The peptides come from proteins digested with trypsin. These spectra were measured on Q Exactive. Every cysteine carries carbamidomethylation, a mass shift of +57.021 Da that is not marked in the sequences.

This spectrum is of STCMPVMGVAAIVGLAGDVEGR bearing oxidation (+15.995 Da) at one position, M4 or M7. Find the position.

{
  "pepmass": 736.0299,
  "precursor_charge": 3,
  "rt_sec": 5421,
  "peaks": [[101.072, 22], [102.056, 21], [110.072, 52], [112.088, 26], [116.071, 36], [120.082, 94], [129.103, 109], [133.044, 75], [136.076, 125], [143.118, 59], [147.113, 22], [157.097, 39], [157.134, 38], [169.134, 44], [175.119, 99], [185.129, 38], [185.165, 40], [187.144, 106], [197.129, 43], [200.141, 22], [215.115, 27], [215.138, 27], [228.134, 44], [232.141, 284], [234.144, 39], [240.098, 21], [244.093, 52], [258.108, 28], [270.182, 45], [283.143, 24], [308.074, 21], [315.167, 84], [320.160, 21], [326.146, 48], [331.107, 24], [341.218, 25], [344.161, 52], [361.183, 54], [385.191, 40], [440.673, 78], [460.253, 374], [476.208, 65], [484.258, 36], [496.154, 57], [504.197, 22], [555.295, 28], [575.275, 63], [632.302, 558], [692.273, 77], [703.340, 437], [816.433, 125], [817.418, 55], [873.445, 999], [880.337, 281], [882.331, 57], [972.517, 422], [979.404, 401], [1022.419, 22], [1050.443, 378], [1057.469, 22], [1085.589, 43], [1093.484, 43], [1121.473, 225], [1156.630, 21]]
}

b4 at 496.154 and b6 at 692.273 will fit M4 but will not fit M7. It is on M4, making the peptide STCM(ox)PVMGVAAIVGLAGDVEGR.

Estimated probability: 99%
Labelled peaks:
mz,ion
175.119,y1
232.141,y2
361.183,y3
460.253,y4
575.275,y5
632.302,y6
703.340,y7
816.433,y8
873.445,y9
972.517,y10
1085.589,y11
1156.630,y12
496.154,b4
692.273,b6
880.337,b8
979.404,b9
1050.443,b10
1121.473,b11
215.115,y2-17
344.161,y3-17
331.107,b3-18
1093.484,a11
129.103,int GV-28
157.097,int GV
157.134,int AI-28
169.134,int PV-28
185.129,int AI
197.129,int PV
228.134,int GVA
244.093,int AGD
270.182,int IVG
308.074,int CM(ox)
341.218,int AIVG
385.191,int PVMG
484.258,int PVMGV
504.197,int CM(ox)PV
555.295,int PVMGVA
102.056,Imm-E
112.088,Imm-R-17
133.044,Imm-C(cam)